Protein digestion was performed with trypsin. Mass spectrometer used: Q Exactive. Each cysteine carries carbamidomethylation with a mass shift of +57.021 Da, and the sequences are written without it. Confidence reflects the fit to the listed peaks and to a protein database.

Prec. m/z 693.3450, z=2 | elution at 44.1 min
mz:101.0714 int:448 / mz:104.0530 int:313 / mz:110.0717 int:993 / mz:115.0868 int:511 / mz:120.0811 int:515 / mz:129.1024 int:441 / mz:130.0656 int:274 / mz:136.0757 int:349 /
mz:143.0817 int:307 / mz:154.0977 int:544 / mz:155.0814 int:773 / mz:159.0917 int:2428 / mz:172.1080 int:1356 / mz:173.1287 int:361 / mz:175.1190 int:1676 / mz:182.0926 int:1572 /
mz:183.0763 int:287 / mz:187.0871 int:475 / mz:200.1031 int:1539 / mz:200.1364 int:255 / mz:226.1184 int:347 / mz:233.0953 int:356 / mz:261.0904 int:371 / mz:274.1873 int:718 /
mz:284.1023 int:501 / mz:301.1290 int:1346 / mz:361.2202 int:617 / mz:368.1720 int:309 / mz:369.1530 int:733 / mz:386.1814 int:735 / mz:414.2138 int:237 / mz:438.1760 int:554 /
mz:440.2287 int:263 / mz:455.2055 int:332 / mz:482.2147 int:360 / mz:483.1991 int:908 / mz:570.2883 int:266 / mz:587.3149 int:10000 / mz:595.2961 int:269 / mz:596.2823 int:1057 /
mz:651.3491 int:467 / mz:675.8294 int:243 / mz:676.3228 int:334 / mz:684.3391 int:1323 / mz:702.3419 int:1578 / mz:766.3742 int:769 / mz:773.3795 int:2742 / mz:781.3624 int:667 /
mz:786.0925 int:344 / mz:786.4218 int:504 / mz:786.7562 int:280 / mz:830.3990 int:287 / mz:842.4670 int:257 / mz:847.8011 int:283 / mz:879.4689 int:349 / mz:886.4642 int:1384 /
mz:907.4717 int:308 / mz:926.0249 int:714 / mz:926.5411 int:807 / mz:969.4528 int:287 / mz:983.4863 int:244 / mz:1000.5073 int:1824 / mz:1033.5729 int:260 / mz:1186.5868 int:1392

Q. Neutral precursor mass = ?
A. Using (m/z − 1.00728) × 2, the mass is 1384.675 Da.

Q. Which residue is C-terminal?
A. R = arginine.

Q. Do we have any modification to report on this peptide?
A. No.

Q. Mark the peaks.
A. y1 at 175.1190 | y2 at 274.1873 | y3 at 361.2202 | y5 at 587.3149 | y6 at 702.3419 | y7 at 773.3795 | y8 at 886.4642 | y9 at 1000.5073 | y10 at 1186.5868 | b2 at 200.1031 | b3 at 386.1814 | y5-NH3 at 570.2883 | y9-NH3 at 983.4863 | b2-H2O at 182.0926 | b2-NH3 at 183.0763 | b3-H2O at 368.1720 | b3-NH3 at 369.1530 | b4-H2O at 482.2147 | b4-NH3 at 483.1991 | b5-H2O at 595.2961 | b5-NH3 at 596.2823 | b7-H2O at 781.3624 | a1 at 101.0714 | a2 at 172.1080 | int. WN at 301.1290 | int. WNL at 414.2138 | W immonium at 159.0917

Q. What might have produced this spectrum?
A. QAWNLADPESVR (99%)

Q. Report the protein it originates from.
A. Thioredoxin domain-containing protein (FRAAL5492, Q0REI5), residues 312 to 323.

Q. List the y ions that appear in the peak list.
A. y1, y2, y3, y5, y6, y7, y8, y9 and y10.